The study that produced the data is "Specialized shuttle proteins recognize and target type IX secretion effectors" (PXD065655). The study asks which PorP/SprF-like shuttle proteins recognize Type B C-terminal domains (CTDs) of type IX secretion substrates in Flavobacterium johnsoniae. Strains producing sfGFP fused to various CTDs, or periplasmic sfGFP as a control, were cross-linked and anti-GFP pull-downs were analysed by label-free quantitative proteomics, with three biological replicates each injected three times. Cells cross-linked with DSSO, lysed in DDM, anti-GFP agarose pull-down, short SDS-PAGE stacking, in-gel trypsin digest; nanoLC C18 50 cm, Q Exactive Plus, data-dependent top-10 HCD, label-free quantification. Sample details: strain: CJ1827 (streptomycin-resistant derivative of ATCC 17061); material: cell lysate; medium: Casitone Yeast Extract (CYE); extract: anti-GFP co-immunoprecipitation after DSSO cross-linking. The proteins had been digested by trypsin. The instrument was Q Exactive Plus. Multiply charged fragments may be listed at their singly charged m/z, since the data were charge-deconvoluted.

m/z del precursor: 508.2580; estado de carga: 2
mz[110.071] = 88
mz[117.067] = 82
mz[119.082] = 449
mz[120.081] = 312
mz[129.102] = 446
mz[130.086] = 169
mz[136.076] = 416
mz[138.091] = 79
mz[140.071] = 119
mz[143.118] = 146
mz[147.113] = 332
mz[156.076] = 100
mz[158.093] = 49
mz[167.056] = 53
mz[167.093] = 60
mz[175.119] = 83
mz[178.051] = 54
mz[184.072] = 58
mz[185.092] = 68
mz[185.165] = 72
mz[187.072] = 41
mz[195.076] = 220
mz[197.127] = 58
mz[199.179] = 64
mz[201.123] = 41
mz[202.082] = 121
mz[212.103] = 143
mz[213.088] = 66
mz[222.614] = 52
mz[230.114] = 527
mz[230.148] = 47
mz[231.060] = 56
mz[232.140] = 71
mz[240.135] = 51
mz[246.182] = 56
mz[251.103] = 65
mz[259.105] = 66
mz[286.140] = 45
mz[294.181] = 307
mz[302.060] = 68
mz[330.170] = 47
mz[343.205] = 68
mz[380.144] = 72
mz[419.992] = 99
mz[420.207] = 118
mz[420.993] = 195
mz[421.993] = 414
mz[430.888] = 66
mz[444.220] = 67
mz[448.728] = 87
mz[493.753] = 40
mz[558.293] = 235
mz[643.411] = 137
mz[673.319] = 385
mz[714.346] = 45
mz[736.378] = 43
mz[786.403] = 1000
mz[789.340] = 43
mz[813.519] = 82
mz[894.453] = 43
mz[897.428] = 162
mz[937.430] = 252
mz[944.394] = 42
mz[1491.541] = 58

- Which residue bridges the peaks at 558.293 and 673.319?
  Observed difference: 115.026. Matching residue: aspartate (D). Residue mass: 115.027.

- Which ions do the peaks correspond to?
  y_6 = 786.403 | b_2 = 230.114 | y_1-18 = 129.102 | imm. Y = 136.076 | y_5 = 673.319 | y_1 = 147.113 | imm. F = 120.081 | y_2 = 294.181 | y_4 = 558.293 | y_1-17 = 130.086 | y_7-17 = 897.428 | b_2-18 = 212.103 | y_7-18^2+ = 448.728 | internal DTY = 380.144 | b_2-17 = 213.088

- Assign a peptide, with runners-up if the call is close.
  TQIDTYFK [confident, 99%]

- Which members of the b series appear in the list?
  b2.

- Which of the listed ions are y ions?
  y1, y2, y4, y5 and y6.